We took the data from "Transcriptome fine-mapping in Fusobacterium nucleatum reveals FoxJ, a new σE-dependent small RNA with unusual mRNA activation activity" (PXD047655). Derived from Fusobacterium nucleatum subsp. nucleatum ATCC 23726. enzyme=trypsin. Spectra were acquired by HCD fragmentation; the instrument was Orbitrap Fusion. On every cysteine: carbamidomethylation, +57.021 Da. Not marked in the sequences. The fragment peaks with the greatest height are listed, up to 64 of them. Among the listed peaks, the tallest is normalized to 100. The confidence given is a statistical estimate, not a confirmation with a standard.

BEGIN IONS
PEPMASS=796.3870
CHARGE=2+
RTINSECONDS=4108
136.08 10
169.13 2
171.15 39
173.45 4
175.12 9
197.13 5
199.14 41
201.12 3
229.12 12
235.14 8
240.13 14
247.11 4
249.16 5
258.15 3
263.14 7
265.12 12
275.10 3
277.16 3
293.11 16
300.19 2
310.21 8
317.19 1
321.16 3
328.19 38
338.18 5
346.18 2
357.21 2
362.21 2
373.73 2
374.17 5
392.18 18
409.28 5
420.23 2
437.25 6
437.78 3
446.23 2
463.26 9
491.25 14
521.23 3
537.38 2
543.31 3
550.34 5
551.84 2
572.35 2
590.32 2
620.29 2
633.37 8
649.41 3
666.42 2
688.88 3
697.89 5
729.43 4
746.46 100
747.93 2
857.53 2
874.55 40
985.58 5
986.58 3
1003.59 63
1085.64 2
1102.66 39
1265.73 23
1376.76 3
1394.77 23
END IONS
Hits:
- LYEYLDDHPDIAK	0.60
- another sequence or form	0.40
Assigned peaks: 543.31 [y5], 277.16 [b2 +LY], 201.12 [y2-NH3], 249.16 [a2], 136.08 [imm. Y]